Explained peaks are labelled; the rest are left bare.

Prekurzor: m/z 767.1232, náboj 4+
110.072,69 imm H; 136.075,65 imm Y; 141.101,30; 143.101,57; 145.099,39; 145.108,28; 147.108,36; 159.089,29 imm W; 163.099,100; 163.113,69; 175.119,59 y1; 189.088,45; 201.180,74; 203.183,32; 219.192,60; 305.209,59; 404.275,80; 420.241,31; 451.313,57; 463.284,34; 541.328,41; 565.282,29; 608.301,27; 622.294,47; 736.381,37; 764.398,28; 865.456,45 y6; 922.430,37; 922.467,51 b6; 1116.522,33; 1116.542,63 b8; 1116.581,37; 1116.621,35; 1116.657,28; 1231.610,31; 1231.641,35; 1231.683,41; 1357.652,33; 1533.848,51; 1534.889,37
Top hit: [+304.2054]-C[+57.0215]GTALDHGVAAVGYGSEGGHEYWIVR - 60%; else other - 40%
Neutral mass: 3064.464 Da

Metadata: This sample is of Arachis hypogaea origin. Sample details: run type: fraction series; material: shell; extract: high-pH reversed-phase peptide fraction; itraq channels: mixed treatment conditions. For digestion, trypsin was used. MS/MS acquired on TripleTOF 5600.